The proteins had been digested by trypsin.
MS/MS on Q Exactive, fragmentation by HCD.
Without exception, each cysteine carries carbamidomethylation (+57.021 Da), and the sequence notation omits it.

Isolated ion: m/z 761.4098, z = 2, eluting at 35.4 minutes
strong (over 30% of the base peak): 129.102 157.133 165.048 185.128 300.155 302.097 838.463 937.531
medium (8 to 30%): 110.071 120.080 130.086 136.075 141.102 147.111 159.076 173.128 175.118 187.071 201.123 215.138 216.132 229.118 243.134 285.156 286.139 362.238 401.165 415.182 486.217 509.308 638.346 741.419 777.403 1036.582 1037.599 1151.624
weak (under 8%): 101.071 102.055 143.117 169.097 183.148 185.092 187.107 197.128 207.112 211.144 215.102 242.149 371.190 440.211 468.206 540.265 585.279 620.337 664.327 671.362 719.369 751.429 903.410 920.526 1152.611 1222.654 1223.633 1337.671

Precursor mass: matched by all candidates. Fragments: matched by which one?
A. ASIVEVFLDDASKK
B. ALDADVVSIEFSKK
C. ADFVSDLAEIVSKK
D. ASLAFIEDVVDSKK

B
The matched b and y ions number 3 for A, 15 for B, 3 for C and 3 for D.

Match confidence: very strong
Interpreted peaks:
immonium E 102.06
immonium F 120.08
y1-18 129.10
y1-17 130.09
y1 147.11
a2 157.13
DA-28 internal 159.08
VS-18 internal 169.10
SI-28 internal 173.13
b2 185.13
DA internal 187.07
VS internal 187.11
SI internal 201.12
DV internal 215.10
IE-28 internal 215.14
SK internal 216.13
LD internal 229.12
IE internal 243.13
ADV internal 286.14
b3 300.16
DAD internal 302.10
y3 362.24
b4 371.19
DADV internal 401.17
LDAD internal 415.18
b5-18 468.21
b5 486.22
y4 509.31
b6 585.28
y5-18 620.34
y5 638.35
y6 751.43
y7 838.46
y8 937.53
y10 1151.62
y11 1222.65
y12 1337.67